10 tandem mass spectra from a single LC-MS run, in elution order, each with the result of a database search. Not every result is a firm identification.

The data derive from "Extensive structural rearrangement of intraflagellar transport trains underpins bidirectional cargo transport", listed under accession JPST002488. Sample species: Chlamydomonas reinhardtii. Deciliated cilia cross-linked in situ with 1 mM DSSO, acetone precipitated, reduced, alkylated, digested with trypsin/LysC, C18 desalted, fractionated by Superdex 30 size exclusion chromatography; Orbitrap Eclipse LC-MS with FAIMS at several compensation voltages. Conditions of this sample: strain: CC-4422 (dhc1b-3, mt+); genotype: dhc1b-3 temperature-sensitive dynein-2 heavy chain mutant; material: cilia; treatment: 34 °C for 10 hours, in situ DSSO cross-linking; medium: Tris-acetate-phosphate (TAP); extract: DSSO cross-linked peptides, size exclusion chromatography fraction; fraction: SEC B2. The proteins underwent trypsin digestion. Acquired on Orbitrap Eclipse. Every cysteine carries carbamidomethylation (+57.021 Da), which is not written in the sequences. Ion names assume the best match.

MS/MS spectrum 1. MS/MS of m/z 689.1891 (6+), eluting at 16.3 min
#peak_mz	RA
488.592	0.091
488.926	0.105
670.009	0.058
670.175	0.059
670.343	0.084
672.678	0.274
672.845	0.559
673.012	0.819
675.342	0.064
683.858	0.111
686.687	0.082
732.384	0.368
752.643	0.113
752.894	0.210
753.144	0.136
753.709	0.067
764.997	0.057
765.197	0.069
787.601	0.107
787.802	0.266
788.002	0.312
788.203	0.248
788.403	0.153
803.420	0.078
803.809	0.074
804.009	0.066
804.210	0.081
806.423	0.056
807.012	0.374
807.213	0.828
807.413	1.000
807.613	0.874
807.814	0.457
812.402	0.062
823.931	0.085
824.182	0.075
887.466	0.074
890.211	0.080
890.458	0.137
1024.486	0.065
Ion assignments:
y13+++ 488.59
y13+++ iso1 488.93
y36^6 672.68
y36^6 iso1 672.85
y36^6 iso2 673.01
y6 675.34
y12++ 683.86
y13++ 732.38
y15++ 803.42
y7 812.40
y17++ 887.47
b9 1024.49
Proposed peptide: VPDYVHQANVPQTHFERPLQPAAAPPSKLEHQDSLGR (tentative, 60%)
Precursor neutral mass: 4129.091 Da

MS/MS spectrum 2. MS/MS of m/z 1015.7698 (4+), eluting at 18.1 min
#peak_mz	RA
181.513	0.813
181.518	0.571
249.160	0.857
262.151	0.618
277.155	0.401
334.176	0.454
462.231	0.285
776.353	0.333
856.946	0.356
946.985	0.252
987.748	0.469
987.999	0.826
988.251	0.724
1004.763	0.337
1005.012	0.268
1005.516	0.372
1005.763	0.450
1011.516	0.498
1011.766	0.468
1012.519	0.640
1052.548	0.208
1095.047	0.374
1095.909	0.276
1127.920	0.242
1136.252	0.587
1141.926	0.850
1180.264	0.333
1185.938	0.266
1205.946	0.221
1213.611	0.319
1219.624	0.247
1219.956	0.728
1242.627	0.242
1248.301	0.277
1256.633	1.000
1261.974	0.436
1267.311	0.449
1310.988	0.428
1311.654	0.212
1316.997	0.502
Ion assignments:
a2 249.16
y2 262.15
b2 277.16
b3 334.18
y4 462.23
y7 776.35
precursor-NH3++++ 1011.52
precursor-NH3++++ iso1 1011.77
y20++ 1095.05
y32+++ 1141.93
y36+++ 1261.97
Proposed peptide: IYGATMPTAGTGIRPVREPVERPIGSYTALEGQEAESR (tentative, 60%)
Precursor neutral mass: 4059.050 Da

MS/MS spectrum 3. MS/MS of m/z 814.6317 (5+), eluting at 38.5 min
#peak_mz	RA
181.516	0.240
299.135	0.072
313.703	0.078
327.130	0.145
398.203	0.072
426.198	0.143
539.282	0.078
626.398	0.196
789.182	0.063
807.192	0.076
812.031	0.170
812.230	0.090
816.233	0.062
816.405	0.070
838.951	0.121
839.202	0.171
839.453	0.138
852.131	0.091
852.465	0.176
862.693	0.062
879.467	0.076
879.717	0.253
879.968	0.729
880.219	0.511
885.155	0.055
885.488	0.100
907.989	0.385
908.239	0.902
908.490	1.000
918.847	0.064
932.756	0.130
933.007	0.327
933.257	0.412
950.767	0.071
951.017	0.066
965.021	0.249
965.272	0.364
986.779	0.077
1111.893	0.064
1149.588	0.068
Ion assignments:
y5++ 313.70
b4-H2O 327.13
b5-H2O 426.20
b6-H2O 539.28
y5 626.40
Proposed peptide: ESGAVLYEAGRDAVVPPLAIRPARVEDHDDMLPILQR (tentative, 60%)
Precursor neutral mass: 4068.122 Da

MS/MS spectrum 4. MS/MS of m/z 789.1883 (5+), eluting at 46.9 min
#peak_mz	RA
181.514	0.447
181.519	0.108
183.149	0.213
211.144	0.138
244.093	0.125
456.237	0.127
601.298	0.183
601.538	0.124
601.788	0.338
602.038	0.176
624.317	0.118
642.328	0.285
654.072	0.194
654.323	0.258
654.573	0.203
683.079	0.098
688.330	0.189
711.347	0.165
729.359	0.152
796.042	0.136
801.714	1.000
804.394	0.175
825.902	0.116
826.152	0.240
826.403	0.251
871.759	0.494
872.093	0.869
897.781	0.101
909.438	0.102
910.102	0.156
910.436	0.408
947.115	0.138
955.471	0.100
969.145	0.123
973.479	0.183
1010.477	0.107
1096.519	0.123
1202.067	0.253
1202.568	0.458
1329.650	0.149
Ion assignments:
internal PL-CO 183.15
internal PL 211.14
internal QD 244.09
y8++ 456.24
internal PFLQD 601.30
b7-H2O 624.32
b7 642.33
b8-H2O 711.35
b8 729.36
y23+++ 801.71
y25+++ 871.76
y25+++ iso1 872.09
y17++ 909.44
y26+++ 910.10
y26+++ iso1 910.44
b10-H2O 955.47
b10 973.48
y19++ 1010.48
y21++ 1096.52
y23++ 1202.07
y23++ iso1 1202.57
b13 1329.65
Proposed peptide: LMTGPAASPFLQDPLPNTAAMLAHAGMNPDGLHDDAKR (fairly confident, 90%)
Modifications: none
Explained intensity: 63%
Precursor neutral mass: 3940.905 Da

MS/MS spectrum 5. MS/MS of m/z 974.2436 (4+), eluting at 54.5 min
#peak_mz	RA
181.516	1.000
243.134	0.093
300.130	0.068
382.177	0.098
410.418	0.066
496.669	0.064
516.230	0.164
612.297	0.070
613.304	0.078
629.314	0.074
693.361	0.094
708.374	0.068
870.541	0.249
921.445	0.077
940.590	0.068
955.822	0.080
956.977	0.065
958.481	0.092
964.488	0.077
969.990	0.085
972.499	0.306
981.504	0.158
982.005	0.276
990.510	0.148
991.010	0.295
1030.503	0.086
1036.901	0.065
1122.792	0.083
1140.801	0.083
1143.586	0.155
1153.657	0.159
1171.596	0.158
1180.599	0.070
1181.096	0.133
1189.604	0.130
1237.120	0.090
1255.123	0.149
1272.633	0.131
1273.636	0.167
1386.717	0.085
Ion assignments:
internal GQN 300.13
b5 516.23
b6 629.31
y8 870.54
precursor-NH3++++ 969.99
y18-H2O++ 981.50
y18-H2O++ iso1 982.01
y18++ 990.51
y18++ iso1 991.01
b10 1030.50
b11 1143.59
y11 1153.66
y22-H2O++ 1180.60
y22-NH3++ 1181.10
y22++ 1189.60
y23++ 1255.12
b12 1272.63
b12 iso1 1273.64
Proposed peptide: ITDADIQSSVLEIMGQNVSTTYITCPADPNKTLGIK (fairly confident, 90%)
Modifications: only the fixed ones
Explained intensity: 48%
Precursor neutral mass: 3892.945 Da

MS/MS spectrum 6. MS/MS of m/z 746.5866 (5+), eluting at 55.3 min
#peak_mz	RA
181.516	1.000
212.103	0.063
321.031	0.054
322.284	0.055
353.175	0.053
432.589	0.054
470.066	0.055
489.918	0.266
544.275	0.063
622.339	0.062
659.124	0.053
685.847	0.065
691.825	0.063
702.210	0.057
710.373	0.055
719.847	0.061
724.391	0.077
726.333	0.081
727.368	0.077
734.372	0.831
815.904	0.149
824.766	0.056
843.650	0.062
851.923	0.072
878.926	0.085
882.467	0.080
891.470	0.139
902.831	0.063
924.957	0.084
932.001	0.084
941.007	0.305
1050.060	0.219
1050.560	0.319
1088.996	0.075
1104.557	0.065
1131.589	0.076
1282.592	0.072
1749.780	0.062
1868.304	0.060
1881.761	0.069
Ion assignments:
internal PGG 212.10
y14+++ 489.92
y15+++ 544.28
y13++ 685.85
y14++ 734.37
y15++ 815.90
b17-H2O++ 882.47
b17++ 891.47
y17++ 924.96
b18-H2O++ 932.00
b18++ 941.01
b20++ 1050.06
b20++ iso1 1050.56
b21++ 1131.59
Proposed peptide: KGADILVQALEREGVDSVFAYPGGASMEIHQALTR (tentative, 60%)
Precursor neutral mass: 3727.897 Da

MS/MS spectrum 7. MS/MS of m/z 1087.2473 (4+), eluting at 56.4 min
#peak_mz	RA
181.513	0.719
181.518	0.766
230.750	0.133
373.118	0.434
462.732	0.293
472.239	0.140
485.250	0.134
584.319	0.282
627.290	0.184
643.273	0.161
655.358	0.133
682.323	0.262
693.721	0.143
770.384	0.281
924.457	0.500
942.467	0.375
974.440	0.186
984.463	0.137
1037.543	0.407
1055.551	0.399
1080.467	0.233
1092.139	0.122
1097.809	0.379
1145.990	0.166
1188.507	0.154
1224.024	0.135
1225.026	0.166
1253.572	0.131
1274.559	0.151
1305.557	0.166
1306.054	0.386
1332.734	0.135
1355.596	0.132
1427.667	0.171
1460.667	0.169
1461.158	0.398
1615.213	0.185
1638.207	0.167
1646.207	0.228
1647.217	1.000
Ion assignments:
internal PDC 373.12
b9-H2O++ 462.73
b4 485.25
b5 584.32
y11++ 627.29
y5 643.27
b6 655.36
internal PDCPLV 682.32
b7 770.38
b9-H2O 924.46
b9 942.47
y8 984.46
b10-H2O 1037.54
b10 1055.55
y19++ 1080.47
y29+++ 1097.81
y21++ 1188.51
y22++ 1224.02
y11 1253.57
y23++ 1305.56
y23++ iso1 1306.05
b13 1427.67
y29++ 1646.21
Proposed peptide: HTFVVADATLPDCPLVYASEGFYAM(ox)TGYGPDEVLGHNCR (fairly confident, 90%)
Modifications: oxidation on M25
Explained intensity: 55%
Precursor neutral mass: 4344.960 Da

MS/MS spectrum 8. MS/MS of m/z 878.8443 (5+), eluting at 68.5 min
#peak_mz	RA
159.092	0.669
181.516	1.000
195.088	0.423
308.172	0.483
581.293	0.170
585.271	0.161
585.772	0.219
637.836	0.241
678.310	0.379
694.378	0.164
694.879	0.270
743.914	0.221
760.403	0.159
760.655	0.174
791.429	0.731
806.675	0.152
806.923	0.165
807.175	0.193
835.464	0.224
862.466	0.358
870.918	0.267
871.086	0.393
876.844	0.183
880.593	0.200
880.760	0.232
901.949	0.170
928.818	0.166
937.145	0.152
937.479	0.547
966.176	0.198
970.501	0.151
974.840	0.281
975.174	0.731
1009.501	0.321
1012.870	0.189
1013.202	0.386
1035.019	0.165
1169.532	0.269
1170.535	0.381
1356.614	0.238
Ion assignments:
immonium W 159.09
b2 195.09
b3 308.17
y5 581.29
y10++ 585.27
y10++ iso1 585.77
b13++ 637.84
y11++ 678.31
y6 694.38
b15++ 743.91
y7 791.43
y8 862.47
b27+++ 937.15
b28+++ 974.84
b28+++ iso1 975.17
y9 1009.50
y10 1169.53
y10 iso1 1170.54
Proposed peptide: GHLYSGVAPLHAALVSLNQLCAHVGDQLLWCM(ox)APLSEAFK (fairly confident, 90%)
Modifications: oxidation on M32
Explained intensity: 52%
Precursor neutral mass: 4389.185 Da

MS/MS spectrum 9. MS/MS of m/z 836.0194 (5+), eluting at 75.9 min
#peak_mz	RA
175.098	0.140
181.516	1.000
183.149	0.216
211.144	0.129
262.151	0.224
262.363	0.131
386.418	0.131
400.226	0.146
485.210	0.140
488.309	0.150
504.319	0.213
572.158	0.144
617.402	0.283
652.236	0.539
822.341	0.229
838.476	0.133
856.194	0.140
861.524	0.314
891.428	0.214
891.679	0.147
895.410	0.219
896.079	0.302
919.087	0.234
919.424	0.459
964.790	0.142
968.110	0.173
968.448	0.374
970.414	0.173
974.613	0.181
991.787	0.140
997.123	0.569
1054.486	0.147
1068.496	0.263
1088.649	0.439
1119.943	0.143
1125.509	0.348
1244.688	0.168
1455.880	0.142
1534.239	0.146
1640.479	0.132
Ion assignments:
a2 183.15
b2 211.14
y2 262.15
y8++ 485.21
b5 504.32
b6 617.40
y5 652.24
y7 822.34
b8 861.52
y22+++ 895.41
y23+++ 919.09
y23+++ iso1 919.42
y24+++ 968.11
y24+++ iso1 968.45
b9 974.61
y25+++ 997.12
b10 1088.65
Proposed peptide: LPPPVLPFINVSFAYSGKPEEYLYKDLEFGIDCDSR (fairly confident, 90%)
Modifications: only the fixed ones
Explained intensity: 51%
Precursor neutral mass: 4175.061 Da

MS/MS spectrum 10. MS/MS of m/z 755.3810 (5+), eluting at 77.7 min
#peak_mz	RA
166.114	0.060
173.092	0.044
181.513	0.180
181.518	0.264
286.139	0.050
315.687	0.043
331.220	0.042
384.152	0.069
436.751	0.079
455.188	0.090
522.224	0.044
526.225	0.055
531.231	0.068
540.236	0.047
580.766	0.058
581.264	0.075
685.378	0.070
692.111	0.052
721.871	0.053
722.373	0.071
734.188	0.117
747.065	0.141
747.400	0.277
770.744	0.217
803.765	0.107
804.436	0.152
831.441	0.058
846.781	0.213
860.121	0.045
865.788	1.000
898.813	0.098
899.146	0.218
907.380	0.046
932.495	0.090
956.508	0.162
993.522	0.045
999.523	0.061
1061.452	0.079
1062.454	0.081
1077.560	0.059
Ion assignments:
y2++ 166.11
a2 173.09
internal VGE 286.14
y5++ 315.69
y2 331.22
b5-H2O 384.15
y7++ 436.75
b6-H2O 455.19
b7-H2O 526.23
y12++ 721.87
y12++ iso1 722.37
y19+++ 747.07
y19+++ iso1 747.40
y20+++ 770.74
y21+++ 803.77
y22+++ 846.78
y23+++ 865.79
y24+++ 898.81
y24+++ iso1 899.15
b10 907.38
y25+++ 932.50
b12-H2O 1061.45
b12-H2O iso1 1062.45
Proposed peptide: EASGGAASFEATVGEVAGEVLERLPPNFDIEAVERR (fairly confident, 90%)
Modifications: none
Explained intensity: 67%
Precursor neutral mass: 3771.869 Da